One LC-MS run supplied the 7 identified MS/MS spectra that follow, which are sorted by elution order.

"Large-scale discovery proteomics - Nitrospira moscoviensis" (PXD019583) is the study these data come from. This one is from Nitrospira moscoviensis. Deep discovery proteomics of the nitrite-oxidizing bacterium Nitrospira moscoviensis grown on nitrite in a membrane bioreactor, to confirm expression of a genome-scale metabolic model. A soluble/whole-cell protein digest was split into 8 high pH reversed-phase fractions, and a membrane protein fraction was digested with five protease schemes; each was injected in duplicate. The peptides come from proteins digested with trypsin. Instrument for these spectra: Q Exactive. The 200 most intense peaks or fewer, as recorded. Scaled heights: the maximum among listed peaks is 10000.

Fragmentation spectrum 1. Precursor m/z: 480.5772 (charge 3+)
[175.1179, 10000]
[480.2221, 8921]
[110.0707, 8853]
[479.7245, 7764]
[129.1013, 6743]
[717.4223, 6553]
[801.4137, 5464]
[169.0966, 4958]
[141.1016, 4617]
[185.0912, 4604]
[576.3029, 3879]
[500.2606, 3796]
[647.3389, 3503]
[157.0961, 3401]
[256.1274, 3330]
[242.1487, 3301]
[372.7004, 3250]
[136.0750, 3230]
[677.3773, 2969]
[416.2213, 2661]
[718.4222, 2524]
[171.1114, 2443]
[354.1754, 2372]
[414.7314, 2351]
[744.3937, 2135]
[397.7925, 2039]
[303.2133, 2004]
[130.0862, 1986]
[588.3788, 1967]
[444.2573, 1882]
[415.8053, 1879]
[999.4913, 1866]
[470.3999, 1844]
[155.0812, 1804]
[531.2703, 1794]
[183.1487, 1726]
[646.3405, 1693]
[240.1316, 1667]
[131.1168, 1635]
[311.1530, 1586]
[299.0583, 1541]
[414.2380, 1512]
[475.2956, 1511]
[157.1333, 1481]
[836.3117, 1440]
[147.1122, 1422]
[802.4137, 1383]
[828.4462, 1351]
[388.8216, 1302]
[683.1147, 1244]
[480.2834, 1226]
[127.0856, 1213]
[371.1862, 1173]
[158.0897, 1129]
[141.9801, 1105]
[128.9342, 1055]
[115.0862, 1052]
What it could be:
  SPAANPTGPASGEKR (confidence 99%)
Theoretical neutral mass: 1438.7165 Da | Error: -4.6 ppm | Matched intensity: 33% | Taxon: Nitrospira moscoviensis | Precursor neutral mass: 1438.710 Da
Peaks accounted for: 157.0961 is a2, 158.0897 is y1-NH3, 175.1179 is y1, 185.0912 is b2, 240.1316 is internal PAA, 256.1274 is b3, 303.2133 is y2, 354.1754 is internal PAAN, 372.7004 is y7^2+, 414.2380 is y3-H2O, 500.2606 is y10^2+, 576.3029 is y5, 647.3389 is y6, 744.3937 is y7, 801.4137 is y8, 802.4137 is y8 13C

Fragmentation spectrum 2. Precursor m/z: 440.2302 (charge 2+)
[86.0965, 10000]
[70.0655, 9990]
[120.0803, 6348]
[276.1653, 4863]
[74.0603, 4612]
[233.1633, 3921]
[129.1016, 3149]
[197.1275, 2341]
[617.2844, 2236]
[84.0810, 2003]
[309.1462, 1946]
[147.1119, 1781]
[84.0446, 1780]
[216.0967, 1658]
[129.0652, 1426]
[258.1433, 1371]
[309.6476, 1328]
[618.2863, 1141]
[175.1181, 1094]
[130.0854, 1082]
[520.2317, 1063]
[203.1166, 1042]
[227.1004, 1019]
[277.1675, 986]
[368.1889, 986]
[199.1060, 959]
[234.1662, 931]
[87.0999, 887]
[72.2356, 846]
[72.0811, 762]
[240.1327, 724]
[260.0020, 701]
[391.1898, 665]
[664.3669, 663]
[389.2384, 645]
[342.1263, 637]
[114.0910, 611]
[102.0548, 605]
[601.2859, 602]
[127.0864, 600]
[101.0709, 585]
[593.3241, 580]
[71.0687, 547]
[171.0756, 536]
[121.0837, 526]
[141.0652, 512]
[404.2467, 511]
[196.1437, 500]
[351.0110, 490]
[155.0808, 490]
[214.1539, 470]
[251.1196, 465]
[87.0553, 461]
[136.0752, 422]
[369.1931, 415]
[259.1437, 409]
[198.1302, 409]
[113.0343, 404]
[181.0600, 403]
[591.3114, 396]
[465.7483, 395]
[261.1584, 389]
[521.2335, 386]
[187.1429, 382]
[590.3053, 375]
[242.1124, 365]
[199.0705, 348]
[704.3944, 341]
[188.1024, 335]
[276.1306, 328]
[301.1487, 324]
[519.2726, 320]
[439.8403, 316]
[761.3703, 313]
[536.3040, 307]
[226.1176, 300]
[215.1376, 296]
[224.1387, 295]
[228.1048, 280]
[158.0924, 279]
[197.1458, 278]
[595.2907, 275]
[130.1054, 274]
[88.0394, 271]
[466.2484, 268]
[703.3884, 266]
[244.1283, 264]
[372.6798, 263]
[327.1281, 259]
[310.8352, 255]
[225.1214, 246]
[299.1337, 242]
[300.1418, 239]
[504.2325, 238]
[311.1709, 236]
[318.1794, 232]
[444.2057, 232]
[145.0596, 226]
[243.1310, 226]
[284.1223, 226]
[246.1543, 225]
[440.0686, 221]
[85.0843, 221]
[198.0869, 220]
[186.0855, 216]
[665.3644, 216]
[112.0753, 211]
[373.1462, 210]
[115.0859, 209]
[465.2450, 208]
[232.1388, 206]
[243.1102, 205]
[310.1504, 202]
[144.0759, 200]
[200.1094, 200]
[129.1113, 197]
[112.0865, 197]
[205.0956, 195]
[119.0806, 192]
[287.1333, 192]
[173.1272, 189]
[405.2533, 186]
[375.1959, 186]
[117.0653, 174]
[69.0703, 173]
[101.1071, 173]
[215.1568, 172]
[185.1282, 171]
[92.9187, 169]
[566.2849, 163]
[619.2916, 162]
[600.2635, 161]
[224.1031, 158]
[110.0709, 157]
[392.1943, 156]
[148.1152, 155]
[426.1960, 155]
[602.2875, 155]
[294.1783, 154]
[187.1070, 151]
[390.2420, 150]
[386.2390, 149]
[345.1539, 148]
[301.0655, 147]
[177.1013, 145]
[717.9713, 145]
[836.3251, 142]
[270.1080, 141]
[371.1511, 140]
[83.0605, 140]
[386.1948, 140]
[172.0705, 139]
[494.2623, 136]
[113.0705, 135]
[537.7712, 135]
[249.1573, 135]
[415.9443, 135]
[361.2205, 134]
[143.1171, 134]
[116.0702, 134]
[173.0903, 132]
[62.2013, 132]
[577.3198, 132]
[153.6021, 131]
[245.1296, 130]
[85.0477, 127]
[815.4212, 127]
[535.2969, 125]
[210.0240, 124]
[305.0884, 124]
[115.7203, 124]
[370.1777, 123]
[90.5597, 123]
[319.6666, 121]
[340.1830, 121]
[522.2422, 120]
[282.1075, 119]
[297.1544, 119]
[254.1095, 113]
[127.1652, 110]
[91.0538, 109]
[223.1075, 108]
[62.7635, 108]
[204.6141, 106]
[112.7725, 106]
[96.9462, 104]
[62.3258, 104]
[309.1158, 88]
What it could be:
  TNAGFLEK (confidence 99%)
Theoretical neutral mass: 878.4498 Da | Error: -4.5 ppm | Matched intensity: 37% | Taxon: Nitrospira moscoviensis | Precursor neutral mass: 878.446 Da
Peaks accounted for: 74.0603 is a1, 84.0446 is E-H2O immonium, 84.0810 is K-NH3 immonium, 85.0477 is E-H2O immonium 13C, 85.0843 is K-NH3 immonium 13C, 86.0965 is L/I immonium, 87.0553 is N immonium, 87.0999 is L/I immonium 13C, 101.1071 is K immonium, 102.0548 is E immonium, 120.0803 is F immonium, 121.0837 is F immonium 13C, 129.1016 is y1-H2O, 130.0854 is y1-NH3, 130.1054 is y1-H2O 13C, 147.1119 is y1, 148.1152 is y1 13C, 188.1024 is a2, 198.0869 is b2-H2O, 199.0705 is b2-NH3, 216.0967 is b2, 258.1433 is y2-H2O, 259.1437 is y2-H2O 13C, 270.1080 is b3-NH3, 276.1306 is internal AGF, 287.1333 is b3, 318.1794 is internal GFL, 327.1281 is b4-NH3, 389.2384 is y3, 390.2420 is y3 13C, 519.2726 is y4-NH3, 536.3040 is y4, 593.3241 is y5, 664.3669 is y6, 665.3644 is y6 13C

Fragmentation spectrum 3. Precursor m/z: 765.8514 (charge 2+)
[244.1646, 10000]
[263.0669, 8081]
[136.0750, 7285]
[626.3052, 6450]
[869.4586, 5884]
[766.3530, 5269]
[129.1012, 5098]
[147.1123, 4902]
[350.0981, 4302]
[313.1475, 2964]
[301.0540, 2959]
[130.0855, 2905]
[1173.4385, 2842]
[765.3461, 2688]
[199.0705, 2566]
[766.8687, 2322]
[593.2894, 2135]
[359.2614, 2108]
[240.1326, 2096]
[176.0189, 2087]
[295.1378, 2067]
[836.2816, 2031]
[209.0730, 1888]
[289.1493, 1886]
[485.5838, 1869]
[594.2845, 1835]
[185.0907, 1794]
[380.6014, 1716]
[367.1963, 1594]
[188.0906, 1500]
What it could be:
  M[+15.9949]DSPSQPAASAIDPK (confidence 90%)
Theoretical neutral mass: 1529.7032 Da | Error: -9.7 ppm | Matched intensity: 57% | Taxon: Nitrospira moscoviensis | Precursor neutral mass: 1529.688 Da
Peaks accounted for: 129.1012 is y1-H2O, 130.0855 is y1-NH3, 147.1123 is y1, 185.0907 is internal SP, 199.0705 is b2-CH4SO, 240.1326 is internal PAA, 244.1646 is y2, 263.0669 is b2, 295.1378 is internal PSQ-H2O, 313.1475 is internal PSQ, 350.0981 is b3, 626.3052 is y13-NH3^2+, 869.4586 is y9

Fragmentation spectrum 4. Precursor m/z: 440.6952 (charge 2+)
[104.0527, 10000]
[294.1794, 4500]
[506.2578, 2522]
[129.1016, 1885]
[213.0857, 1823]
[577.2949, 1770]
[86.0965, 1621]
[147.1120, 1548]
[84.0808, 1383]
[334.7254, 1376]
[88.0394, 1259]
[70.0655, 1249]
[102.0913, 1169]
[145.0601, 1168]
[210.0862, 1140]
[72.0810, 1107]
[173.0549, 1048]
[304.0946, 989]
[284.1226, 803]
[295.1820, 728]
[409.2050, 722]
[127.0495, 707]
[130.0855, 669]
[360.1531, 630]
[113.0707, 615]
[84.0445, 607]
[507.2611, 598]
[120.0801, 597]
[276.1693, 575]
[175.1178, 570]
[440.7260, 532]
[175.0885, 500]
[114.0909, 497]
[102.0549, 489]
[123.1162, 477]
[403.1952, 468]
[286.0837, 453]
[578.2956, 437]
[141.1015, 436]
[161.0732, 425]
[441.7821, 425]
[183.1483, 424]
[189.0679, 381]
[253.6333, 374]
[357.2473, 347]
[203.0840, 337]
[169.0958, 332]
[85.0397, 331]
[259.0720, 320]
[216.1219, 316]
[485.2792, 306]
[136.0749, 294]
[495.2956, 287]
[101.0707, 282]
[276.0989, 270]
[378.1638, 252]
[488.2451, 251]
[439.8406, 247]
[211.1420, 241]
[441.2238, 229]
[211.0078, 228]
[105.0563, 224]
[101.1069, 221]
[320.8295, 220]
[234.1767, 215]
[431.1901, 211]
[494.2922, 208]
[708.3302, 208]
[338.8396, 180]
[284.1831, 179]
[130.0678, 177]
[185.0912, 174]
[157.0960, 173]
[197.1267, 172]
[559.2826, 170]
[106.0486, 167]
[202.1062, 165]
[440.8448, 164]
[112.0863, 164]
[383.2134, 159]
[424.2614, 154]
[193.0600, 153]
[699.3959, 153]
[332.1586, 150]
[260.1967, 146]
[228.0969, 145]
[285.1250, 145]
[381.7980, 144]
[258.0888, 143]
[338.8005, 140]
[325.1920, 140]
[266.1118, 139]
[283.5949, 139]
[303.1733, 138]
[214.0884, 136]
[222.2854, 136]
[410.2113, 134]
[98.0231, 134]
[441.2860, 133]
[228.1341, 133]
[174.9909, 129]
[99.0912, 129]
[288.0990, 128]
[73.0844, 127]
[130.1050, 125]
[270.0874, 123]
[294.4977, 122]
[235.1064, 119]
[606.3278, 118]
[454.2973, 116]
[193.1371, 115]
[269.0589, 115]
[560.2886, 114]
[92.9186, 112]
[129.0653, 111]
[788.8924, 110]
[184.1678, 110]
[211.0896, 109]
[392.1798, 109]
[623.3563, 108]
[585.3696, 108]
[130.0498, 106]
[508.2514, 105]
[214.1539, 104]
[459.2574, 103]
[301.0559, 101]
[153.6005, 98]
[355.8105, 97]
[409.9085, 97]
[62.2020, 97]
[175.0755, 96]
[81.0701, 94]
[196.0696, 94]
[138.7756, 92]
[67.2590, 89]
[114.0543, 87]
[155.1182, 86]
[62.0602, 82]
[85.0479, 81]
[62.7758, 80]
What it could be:
  DGMAPDFK (confidence 99%)
Theoretical neutral mass: 879.3797 Da | Error: -4.3 ppm | Matched intensity: 63% | Taxon: Nitrospira moscoviensis | Precursor neutral mass: 879.376 Da
Peaks accounted for: 70.0655 is P immonium, 84.0808 is K-NH3 immonium, 88.0394 is a1, 101.1069 is K immonium, 104.0527 is M immonium, 105.0563 is M immonium 13C, 120.0801 is F immonium, 129.1016 is y1-H2O, 130.0855 is y1-NH3, 141.1015 is internal AP-CO, 145.0601 is a2, 147.1120 is y1, 161.0732 is internal GM-CO, 169.0958 is internal AP, 173.0549 is b2, 175.0885 is internal MA-CO, 185.0912 is internal PD-CO, 189.0679 is internal GM, 203.0840 is internal MA, 213.0857 is internal PD, 214.0884 is internal PD 13C, 253.6333 is y4^2+, 276.0989 is a3, 276.1693 is y2-H2O, 284.1226 is internal APD, 285.1250 is internal APD 13C, 286.0837 is b3-H2O, 294.1794 is y2, 295.1820 is y2 13C, 304.0946 is b3, 360.1531 is internal PDF, 392.1798 is y3-NH3, 409.2050 is y3, 410.2113 is y3 13C, 431.1901 is internal APDF, 488.2451 is y4-H2O, 506.2578 is y4, 507.2611 is y4 13C, 559.2826 is y5-H2O, 560.2886 is y5-H2O 13C, 577.2949 is y5, 578.2956 is y5 13C, 708.3302 is y6

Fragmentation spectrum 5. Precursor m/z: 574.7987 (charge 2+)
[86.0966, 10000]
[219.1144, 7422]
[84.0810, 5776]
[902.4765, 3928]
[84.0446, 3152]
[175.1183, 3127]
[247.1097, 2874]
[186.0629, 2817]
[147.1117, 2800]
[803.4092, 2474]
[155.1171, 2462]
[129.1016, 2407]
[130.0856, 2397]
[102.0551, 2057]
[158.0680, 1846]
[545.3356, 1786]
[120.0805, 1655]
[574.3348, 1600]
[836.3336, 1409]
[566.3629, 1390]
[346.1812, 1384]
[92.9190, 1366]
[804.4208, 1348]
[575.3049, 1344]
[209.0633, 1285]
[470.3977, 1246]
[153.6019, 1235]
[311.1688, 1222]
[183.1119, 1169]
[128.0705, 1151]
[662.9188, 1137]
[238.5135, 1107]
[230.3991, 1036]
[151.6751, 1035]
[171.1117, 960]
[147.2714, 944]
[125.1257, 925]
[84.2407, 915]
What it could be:
  M[+15.9949]VVEEVGTLR (confidence 90%)
Theoretical neutral mass: 1147.5907 Da | Error: -6.8 ppm | Matched intensity: 47% | Taxon: Nitrospira moscoviensis | Precursor neutral mass: 1147.583 Da
Peaks accounted for: 84.0446 is E-H2O immonium, 86.0966 is L/I immonium, 102.0551 is E immonium, 175.1183 is y1, 183.1119 is b2-CH4SO, 219.1144 is a2, 247.1097 is b2, 346.1812 is b3, 545.3356 is y5, 803.4092 is y7, 902.4765 is y8

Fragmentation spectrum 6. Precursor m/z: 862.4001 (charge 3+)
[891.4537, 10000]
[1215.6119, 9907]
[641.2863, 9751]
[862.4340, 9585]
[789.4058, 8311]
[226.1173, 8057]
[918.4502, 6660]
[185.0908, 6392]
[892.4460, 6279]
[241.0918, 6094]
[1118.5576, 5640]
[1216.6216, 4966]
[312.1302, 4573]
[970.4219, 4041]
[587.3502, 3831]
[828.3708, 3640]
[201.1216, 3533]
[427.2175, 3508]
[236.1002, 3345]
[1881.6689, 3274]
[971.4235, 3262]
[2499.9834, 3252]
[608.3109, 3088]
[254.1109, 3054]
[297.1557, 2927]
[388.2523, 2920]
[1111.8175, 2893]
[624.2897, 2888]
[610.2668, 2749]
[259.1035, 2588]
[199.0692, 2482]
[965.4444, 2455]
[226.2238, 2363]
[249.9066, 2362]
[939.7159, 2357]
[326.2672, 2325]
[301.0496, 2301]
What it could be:
  NGSAPQASAADPSSEPSLESDAQLQK (confidence 90%)
Theoretical neutral mass: 2584.1889 Da | Error: -4.0 ppm | Matched intensity: 43% | Taxon: Nitrospira moscoviensis | Precursor neutral mass: 2584.178 Da
Peaks accounted for: 241.0918 is b3-H2O, 259.1035 is b3, 297.1557 is internal APQ, 312.1302 is b4-H2O, 388.2523 is y3, 427.2175 is internal EPSL, 587.3502 is y5, 608.3109 is y11^2+, 789.4058 is y7, 918.4502 is y8, 970.4219 is b11, 971.4235 is b11 13C, 1118.5576 is y10, 1215.6119 is y11, 1216.6216 is y11 13C

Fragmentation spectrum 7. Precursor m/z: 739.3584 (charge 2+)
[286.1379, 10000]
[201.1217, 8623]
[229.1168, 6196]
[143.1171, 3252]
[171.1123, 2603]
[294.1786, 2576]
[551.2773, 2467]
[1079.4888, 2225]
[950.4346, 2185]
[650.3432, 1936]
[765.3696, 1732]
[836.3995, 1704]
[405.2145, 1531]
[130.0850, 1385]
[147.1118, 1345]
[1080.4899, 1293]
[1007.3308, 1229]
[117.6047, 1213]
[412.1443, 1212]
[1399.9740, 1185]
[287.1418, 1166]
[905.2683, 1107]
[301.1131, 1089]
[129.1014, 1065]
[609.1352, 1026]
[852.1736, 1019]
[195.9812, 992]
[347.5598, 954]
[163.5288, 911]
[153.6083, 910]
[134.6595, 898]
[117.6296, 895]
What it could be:
  DLGLENADVEQFK (confidence 99%)
Theoretical neutral mass: 1476.7096 Da | Error: -5.0 ppm | Matched intensity: 80% | Taxon: Nitrospira moscoviensis | Precursor neutral mass: 1476.702 Da
Peaks accounted for: 129.1014 is y1-H2O, 130.0850 is y1-NH3, 143.1171 is internal LG-CO, 147.1118 is y1, 171.1123 is internal LG, 201.1217 is a2, 229.1168 is b2, 286.1379 is b3, 287.1418 is b3 13C, 294.1786 is y2, 301.1131 is internal NAD, 405.2145 is y3-NH3, 551.2773 is y4, 650.3432 is y5, 765.3696 is y6, 836.3995 is y7, 950.4346 is y8, 1079.4888 is y9, 1080.4899 is y9 13C